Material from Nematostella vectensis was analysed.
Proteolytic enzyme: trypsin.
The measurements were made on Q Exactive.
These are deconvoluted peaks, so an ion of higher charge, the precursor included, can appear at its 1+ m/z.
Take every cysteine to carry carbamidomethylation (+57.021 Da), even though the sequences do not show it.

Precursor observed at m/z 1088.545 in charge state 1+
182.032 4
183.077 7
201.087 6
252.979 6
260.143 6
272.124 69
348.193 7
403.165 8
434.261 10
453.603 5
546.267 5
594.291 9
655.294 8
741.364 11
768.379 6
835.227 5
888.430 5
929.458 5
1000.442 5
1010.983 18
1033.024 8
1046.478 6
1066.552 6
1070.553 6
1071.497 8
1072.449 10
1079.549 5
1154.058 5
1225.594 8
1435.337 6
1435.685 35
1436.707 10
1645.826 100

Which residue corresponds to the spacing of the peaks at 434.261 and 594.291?
Peak-to-peak difference 160.030; matches cysteine (C) with carbamidomethylation, residue mass 160.031.

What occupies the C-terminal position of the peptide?
K (lysine).

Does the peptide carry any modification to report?
No modifications to list.

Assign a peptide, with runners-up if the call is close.
SLFFCLSSK [secure, 99%]

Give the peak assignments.
434.261: y4; 594.291: y5; 741.364: y6; 888.430: y7; 348.193: b3; 655.294: b5; 768.379: b6

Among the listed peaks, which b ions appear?
b3, b5 and b6.